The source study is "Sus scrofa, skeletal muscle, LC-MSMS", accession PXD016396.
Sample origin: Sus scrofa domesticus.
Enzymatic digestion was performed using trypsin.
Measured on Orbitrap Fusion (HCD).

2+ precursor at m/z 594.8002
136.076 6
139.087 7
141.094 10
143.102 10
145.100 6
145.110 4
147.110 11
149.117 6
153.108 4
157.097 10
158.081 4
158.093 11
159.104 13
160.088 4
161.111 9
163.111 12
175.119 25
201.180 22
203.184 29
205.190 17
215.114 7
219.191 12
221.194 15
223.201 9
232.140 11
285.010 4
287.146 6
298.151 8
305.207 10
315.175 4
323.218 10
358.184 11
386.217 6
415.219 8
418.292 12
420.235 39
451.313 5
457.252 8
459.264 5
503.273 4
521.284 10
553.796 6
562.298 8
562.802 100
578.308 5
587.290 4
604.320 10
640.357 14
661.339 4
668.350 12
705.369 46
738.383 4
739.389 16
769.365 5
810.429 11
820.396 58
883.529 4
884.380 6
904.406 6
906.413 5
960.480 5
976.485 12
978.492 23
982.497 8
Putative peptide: [iTRAQ8plex]-DTFAAM[Oxidation]GR (firm, 99%)
Modifications: an iTRAQ 8-plex tag on the N-terminus and oxidation on M6
Monoisotopic mass: 1187.5912 Da
Precursor mass error: -4.5 ppm
Explained intensity: 43%
Bond coverage: 7 of 7
Residues whose order the peaks leave open: none
Peak annotations:
136.076 6 none
139.087 7 none
141.094 10 none
143.102 10 none
145.100 6 none
145.110 4 none
147.110 11 none
149.117 6 none
153.108 4 none
157.097 10 none
158.081 4 none
158.093 11 y1-NH3
159.104 13 none
160.088 4 none
161.111 9 none
163.111 12 none
175.119 25 y1
201.180 22 none
203.184 29 none
205.190 17 none
215.114 7 y2-NH3
219.191 12 none
221.194 15 none
223.201 9 none
232.140 11 y2
285.010 4 none
287.146 6 none
298.151 8 none
305.207 10 none
315.175 4 y3-CH4SO
323.218 10 none
358.184 11 none
386.217 6 y4-CH4SO
415.219 8 none
418.292 12 none
420.235 39 b1
451.313 5 none
457.252 8 y5-CH4SO
459.264 5 none
503.273 4 b2-H2O
521.284 10 b2
553.796 6 none
562.298 8 none
562.802 100 precursor-CH4SO 2+
578.308 5 none
587.290 4 none
604.320 10 y6-CH4SO
640.357 14 a3
661.339 4 none
668.350 12 b3
705.369 46 y7-CH4SO
738.383 4 none
739.389 16 b4
769.365 5 y7
810.429 11 b5
820.396 58 none
883.529 4 none
884.380 6 none
904.406 6 none
906.413 5 none
960.480 5 none
976.485 12 none
978.492 23 none
982.497 8 none